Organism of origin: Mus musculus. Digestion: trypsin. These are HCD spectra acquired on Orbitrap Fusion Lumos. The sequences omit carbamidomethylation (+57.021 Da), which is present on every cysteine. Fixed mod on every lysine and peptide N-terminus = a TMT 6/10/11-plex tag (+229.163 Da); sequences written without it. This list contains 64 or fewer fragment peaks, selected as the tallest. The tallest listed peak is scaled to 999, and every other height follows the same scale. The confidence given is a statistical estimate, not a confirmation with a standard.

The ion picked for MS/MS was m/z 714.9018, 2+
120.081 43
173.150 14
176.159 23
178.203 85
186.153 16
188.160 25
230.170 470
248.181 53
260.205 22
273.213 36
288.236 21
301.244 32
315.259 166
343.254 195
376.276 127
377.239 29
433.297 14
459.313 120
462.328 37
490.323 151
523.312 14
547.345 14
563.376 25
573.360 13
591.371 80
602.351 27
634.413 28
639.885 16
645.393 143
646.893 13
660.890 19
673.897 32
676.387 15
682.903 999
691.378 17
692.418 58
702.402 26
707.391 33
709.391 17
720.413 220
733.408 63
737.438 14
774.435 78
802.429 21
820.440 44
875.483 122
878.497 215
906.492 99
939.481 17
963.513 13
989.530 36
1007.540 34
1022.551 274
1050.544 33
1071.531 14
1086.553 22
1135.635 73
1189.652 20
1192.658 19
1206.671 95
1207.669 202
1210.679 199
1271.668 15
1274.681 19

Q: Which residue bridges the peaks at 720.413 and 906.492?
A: Here the gap is 186.079, a match for tryptophan (W) with its residue mass of 186.079.

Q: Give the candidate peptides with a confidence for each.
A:
1) IFTEWM[Oxidation]K, probability 0.99

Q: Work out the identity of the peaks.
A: p-CH4SO²⁺ at 682.90, tag ion at 230.17, y6-CH4SO at 1022.55, b4 at 720.41, a5 at 878.50, b1 at 343.25, a1 at 315.26, b2 at 490.32, y3-CH4SO at 645.39, y1 at 376.28, y5-CH4SO at 875.48, y2-CH4SO at 459.31, b5 at 906.49, b3 at 591.37, y4-CH4SO at 774.44, a4 at 692.42, Imm-F at 120.08, a2 at 462.33, b6-CH4SO at 989.53, b4-H2O at 702.40, a3 at 563.38, y6 at 1086.55, y3 at 709.39, y5 at 939.48, y3-H2O at 691.38, y2 at 523.31, b3-H2O at 573.36

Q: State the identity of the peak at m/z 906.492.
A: m/z 906.492 = b5; the first 5 residues (IFTEW), charge 1+.

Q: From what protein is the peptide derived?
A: Acetyl-coenzyme A synthetase, cytoplasmic (Acss2, Q9QXG4), residues 91 to 97 (not unique: other genes encoding it, 2).

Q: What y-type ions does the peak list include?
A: y1, y2, y3, y5 and y6.